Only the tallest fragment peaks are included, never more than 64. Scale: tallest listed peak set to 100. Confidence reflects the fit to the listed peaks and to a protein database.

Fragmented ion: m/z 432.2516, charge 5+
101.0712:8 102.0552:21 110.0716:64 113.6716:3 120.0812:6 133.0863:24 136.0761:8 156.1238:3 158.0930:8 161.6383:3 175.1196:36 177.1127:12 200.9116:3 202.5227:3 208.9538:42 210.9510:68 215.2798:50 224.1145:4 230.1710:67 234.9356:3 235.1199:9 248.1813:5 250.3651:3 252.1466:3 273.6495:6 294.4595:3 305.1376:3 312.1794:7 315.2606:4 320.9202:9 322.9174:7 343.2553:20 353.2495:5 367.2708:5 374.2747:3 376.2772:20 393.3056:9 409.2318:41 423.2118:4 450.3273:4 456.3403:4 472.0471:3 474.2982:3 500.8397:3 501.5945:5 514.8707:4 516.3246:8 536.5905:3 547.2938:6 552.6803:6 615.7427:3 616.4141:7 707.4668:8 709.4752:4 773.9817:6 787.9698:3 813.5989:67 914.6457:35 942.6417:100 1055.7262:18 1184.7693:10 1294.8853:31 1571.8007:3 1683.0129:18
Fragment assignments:
175.12 y1+
312.18 y2+
409.23 y3+
273.65 y4++
423.21 y7++
343.26 b1+
456.34 b2+
813.60 b3+
942.64 b4+
1055.73 b5+
1184.77 b6+
158.09 y1-NH3+
315.26 a1+
914.65 a4+
235.12 internal HP
101.07 immonium Q
102.06 immonium E
110.07 immonium H
230.17 intact tag
Sequence: (tmt)-LLK(tmt)ELEQNANHPHR
Probability correct: 0.99
Lower-ranked matches: n/a
Mass error: -0.2 ppm; Bond coverage: 11 of 13; Source protein: BAG family molecular chaperone regulator 5 (BAG5, Q9UL15); Protein positions: 78-91; Neutral mass: 2156.222 Da

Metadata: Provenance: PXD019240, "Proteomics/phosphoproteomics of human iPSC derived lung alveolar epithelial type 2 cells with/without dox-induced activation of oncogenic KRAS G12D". Sample: Homo sapiens. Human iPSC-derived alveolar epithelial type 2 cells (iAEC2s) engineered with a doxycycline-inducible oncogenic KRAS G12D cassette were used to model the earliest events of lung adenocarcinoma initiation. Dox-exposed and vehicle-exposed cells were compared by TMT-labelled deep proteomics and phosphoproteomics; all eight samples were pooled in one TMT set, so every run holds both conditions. Sample details: strain: iPSC line with NKX2-1 GFP and SFTPC tdTomato reporters; material: iPSC-derived alveolar epithelial type 2 cells; genotype: doxycycline-inducible KRAS G12D in AAVS1; extract: whole proteome; tmt mix: doxycycline vs vehicle. Digestion of the proteins employed trypsin. The measurements were made on Q Exactive HF-X. These are deconvoluted peaks, so an ion of higher charge, the precursor included, can appear at its 1+ m/z.